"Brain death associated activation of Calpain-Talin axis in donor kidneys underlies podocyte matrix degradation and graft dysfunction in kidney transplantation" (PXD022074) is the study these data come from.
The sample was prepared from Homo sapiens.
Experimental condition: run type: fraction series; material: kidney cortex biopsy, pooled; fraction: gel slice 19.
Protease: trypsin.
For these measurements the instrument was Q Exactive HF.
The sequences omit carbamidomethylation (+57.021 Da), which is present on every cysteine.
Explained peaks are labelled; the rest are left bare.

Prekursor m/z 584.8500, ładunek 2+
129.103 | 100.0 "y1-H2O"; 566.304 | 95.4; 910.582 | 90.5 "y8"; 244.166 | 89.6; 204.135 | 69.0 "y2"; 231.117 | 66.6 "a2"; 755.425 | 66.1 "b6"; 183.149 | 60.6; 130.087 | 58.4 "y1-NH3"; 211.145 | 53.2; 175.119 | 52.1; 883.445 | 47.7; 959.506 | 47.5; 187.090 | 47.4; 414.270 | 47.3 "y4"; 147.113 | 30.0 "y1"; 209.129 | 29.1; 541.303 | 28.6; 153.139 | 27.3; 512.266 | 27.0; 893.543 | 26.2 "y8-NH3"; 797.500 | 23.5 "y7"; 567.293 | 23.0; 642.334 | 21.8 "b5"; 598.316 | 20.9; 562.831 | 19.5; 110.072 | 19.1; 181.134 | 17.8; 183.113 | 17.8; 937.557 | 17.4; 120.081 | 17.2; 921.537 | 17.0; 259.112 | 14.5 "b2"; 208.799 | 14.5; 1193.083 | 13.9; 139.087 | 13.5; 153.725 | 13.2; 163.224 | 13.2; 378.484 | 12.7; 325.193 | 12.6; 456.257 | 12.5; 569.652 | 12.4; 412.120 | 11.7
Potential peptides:
#1 [Delta:H(2)C(2)]-TMLNRIPLGK [0.85]
PTMs: an acetaldehyde adduct on the N-terminus; Calculated monoisotopic mass: 1167.6798 Da; Precursor error: +4.8 ppm; Share of listed intensity explained: 40%; Source protein: L-xylulose reductase (DCXR, Q7Z4W1); Location: 199-208; Organism: Homo sapiens